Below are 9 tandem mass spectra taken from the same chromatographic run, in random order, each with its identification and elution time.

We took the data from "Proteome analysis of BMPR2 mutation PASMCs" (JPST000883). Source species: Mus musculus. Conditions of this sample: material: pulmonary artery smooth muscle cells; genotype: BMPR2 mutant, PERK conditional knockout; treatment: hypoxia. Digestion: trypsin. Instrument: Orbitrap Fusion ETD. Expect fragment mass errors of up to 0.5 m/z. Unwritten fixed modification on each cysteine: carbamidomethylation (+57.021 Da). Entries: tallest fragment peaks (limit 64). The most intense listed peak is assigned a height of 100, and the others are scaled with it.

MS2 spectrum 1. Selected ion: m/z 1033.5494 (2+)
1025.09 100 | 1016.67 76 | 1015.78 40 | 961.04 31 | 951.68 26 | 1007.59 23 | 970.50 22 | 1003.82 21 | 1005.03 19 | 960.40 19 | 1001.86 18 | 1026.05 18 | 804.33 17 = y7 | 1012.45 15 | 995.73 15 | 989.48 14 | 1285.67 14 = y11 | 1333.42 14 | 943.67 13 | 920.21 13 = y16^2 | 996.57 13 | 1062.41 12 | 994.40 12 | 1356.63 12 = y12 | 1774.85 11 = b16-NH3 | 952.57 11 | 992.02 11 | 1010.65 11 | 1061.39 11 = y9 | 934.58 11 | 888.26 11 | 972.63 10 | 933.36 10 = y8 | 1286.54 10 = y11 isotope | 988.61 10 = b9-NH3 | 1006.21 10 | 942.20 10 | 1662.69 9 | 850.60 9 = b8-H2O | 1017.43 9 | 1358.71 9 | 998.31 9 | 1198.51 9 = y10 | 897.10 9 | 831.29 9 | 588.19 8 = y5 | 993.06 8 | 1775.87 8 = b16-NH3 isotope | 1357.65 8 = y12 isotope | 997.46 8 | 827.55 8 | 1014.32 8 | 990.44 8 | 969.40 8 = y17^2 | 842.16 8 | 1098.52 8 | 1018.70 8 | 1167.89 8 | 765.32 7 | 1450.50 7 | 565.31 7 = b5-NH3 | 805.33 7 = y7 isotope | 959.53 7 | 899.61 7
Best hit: QVLQLQASHKESEEALQK
Posterior probability: 0.99
RT: 25.4 min

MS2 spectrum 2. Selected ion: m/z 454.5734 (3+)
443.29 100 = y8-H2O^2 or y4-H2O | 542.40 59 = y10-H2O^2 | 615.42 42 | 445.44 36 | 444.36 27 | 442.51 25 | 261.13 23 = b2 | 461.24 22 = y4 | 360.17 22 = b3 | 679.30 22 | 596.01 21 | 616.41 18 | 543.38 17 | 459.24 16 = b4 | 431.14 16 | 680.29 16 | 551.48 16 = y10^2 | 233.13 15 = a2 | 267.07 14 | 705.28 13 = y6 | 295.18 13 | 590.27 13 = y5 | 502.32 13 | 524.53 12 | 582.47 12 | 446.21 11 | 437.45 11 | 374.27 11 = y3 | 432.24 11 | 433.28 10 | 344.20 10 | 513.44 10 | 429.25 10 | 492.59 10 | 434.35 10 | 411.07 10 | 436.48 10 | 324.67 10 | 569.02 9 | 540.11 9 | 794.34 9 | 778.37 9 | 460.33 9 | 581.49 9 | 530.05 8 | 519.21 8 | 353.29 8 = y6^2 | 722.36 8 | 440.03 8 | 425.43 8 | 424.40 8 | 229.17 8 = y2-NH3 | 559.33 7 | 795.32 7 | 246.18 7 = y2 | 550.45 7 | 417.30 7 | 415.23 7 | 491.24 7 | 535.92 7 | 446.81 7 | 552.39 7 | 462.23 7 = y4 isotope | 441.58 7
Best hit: LFVVPTDESQAR
Posterior probability: 0.99
RT: 42.0 min

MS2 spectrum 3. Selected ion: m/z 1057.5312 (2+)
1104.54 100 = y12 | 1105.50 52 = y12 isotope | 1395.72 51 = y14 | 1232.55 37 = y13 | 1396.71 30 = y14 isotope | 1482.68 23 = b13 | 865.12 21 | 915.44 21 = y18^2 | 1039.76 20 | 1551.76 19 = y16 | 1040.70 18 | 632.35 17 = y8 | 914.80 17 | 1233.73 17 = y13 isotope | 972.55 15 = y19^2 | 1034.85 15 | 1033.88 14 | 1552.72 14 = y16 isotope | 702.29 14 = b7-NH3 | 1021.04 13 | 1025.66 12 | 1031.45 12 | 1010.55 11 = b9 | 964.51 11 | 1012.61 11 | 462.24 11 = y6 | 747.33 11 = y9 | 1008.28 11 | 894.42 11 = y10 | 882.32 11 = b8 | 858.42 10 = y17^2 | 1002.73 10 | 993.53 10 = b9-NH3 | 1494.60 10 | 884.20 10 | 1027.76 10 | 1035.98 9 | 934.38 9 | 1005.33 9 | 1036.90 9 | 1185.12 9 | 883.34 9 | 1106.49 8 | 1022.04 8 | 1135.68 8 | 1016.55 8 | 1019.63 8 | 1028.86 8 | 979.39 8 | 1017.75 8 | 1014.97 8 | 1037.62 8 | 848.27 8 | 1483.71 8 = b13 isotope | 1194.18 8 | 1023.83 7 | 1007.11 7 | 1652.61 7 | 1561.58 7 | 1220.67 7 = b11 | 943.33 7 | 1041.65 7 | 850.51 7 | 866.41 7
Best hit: VADNYGVYKPLFDAVGGSGGK
Posterior probability: 0.99
RT: 57.3 min

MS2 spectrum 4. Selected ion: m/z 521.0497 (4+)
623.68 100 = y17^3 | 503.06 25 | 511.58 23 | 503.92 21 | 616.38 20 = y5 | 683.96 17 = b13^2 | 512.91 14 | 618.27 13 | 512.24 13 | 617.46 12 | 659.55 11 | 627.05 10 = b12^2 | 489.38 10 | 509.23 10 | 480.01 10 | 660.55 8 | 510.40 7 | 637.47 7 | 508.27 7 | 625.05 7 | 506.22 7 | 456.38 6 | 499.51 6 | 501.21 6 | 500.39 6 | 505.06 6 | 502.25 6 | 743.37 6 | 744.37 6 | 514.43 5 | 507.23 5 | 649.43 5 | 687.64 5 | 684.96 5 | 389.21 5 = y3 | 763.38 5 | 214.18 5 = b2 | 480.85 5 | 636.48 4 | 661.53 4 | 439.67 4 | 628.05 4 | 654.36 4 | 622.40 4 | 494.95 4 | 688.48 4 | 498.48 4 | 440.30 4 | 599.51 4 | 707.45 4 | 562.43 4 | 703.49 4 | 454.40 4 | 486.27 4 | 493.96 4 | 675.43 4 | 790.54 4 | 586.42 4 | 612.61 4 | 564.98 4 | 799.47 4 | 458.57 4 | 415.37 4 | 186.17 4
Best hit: NVPVITGSKDLQNVNITLR
Posterior probability: 0.95
RT: 53.3 min

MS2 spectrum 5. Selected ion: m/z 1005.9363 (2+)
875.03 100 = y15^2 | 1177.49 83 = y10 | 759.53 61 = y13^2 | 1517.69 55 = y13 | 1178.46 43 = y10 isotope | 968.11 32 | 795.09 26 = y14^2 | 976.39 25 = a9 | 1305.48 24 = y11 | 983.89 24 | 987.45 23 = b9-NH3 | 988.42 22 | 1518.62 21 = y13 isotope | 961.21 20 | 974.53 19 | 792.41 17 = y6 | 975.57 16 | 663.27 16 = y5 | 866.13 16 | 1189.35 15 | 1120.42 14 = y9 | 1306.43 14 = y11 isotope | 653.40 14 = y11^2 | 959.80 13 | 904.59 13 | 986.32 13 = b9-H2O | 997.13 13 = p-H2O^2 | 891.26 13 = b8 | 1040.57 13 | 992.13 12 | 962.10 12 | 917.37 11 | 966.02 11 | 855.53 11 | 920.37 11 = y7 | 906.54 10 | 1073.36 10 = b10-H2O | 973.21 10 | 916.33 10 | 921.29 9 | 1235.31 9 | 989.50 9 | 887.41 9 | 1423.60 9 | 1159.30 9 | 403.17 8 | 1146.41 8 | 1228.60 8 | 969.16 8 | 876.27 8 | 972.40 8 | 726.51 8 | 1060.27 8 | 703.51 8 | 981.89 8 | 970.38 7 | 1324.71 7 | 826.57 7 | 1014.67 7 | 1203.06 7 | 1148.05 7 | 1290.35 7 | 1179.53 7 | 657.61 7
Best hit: FDCAPDKGISQEQCEAR
Posterior probability: 0.99
RT: 21.2 min

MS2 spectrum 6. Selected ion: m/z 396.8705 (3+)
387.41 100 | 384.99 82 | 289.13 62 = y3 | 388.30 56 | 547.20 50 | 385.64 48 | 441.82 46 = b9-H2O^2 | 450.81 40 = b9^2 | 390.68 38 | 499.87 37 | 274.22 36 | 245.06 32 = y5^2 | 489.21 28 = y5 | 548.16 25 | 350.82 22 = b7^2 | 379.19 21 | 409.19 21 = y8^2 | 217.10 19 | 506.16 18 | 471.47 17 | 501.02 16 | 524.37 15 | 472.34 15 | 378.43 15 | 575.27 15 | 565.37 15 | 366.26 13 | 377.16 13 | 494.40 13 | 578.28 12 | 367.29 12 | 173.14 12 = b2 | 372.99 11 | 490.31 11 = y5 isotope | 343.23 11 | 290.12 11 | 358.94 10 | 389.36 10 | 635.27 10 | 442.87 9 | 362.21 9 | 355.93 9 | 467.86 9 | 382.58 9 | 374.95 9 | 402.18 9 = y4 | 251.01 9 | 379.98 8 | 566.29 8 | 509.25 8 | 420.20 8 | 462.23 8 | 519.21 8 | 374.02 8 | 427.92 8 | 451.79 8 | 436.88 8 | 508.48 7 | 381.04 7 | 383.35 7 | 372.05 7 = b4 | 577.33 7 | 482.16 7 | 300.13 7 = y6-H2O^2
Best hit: ATAQEAQSLGGR
Posterior probability: 0.99
RT: 13.0 min

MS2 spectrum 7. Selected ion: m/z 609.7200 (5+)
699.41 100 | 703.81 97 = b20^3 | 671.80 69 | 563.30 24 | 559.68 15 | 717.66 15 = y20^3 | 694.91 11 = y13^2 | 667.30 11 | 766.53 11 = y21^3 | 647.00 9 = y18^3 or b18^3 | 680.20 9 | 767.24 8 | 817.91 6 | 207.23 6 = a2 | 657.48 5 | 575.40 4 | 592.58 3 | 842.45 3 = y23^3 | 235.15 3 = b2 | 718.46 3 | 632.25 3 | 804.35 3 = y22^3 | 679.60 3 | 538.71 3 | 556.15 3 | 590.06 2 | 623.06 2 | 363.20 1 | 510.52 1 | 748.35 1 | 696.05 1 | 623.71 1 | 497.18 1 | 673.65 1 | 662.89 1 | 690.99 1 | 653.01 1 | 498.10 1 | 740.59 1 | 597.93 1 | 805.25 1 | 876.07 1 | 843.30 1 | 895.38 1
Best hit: SFQGTNLFLVAVHELGHSLGLQHSNNPK
Posterior probability: 0.99
RT: 103.0 min

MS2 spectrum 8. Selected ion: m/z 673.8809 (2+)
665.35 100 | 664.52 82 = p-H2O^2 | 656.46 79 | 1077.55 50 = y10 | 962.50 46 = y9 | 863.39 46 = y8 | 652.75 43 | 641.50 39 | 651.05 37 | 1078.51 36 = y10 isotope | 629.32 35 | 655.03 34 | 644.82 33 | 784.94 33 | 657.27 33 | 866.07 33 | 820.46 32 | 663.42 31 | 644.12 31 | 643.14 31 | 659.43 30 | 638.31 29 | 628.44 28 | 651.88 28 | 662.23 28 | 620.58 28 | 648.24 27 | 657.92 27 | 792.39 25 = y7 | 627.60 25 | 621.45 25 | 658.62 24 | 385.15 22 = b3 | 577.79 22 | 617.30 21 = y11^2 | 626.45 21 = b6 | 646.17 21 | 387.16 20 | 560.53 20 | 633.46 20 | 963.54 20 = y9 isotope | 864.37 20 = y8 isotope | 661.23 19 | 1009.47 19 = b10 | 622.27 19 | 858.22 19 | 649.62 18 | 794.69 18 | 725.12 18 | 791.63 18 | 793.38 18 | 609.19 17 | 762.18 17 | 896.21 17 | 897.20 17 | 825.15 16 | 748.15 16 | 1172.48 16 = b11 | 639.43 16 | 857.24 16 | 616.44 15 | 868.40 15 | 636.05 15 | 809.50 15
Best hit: LRDVAAVNGLYR
Posterior probability: 0.99
RT: 33.9 min

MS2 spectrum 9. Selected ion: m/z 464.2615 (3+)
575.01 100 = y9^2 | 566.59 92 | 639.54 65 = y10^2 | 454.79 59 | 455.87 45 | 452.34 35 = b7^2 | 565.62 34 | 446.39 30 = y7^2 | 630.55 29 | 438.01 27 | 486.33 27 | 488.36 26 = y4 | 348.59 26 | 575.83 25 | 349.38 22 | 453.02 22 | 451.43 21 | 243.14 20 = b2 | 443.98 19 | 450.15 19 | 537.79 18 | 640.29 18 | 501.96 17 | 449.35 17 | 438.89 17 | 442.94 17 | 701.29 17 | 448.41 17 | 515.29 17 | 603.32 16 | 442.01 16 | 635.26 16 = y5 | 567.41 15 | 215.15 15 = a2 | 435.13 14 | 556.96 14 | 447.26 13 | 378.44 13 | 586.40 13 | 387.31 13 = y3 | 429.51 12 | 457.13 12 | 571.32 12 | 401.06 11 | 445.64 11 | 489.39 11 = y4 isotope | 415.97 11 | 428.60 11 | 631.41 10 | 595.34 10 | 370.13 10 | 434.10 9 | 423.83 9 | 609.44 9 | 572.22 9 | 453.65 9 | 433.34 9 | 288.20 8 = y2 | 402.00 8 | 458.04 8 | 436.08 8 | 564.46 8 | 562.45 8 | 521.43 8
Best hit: IEQEQKFTVIR
Posterior probability: 0.99
RT: 29.9 min